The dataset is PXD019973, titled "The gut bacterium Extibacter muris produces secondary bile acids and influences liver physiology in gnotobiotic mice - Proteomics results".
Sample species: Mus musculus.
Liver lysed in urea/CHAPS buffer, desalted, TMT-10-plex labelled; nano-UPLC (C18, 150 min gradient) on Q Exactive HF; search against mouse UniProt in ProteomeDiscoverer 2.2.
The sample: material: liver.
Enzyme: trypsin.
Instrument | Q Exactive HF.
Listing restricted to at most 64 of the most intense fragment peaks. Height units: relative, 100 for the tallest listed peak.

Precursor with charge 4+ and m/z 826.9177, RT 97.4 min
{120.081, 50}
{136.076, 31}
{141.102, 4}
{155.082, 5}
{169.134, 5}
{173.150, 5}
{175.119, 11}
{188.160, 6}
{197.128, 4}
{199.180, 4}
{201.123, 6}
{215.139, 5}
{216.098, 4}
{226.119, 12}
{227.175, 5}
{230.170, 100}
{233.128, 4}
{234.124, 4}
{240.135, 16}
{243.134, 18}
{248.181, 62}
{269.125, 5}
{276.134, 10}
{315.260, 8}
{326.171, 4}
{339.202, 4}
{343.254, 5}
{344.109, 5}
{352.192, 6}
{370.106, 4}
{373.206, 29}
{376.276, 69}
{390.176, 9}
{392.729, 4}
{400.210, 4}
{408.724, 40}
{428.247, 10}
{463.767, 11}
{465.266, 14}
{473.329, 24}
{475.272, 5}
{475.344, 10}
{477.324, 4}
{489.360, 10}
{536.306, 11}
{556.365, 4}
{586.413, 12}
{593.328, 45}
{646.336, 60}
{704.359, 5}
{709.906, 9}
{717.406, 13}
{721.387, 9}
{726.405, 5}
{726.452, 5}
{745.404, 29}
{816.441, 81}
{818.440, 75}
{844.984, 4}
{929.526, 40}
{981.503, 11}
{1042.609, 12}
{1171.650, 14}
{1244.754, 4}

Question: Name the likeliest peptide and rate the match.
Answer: (+229.16)-GTSGNVALLELGC(+57.02)GTGANFQFYPQGC(+57.02)K(+229.16), near certain

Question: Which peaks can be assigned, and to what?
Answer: 230.170: cleaved tag, 816.441: b7, 818.440: y5, 376.276: y1, 646.336: b5, 120.081: imm F, 593.328: y3, 929.526: b8, 136.076: imm Y, 745.404: b6, 243.134: internal LE, 1171.650: b10, 717.406: a6, 1042.609: b9, 226.119: internal PQ, 536.306: y2, 981.503: y6, 276.134: internal FQ, 390.176: internal NFQ, 721.387: y4, 215.139: internal LE-CO, 227.175: internal LL, 704.359: y4-NH3, 475.272: b3, 199.180: internal LL-CO, 216.098: internal GTG

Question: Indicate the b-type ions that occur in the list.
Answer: b3, b5, b6, b7, b8, b9 and b10.

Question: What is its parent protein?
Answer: Thiol S-methyltransferase TMT1B (Tmt1b, Q9DD20), residues 67 to 93.

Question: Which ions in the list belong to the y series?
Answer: y1, y2, y3, y4, y5 and y6.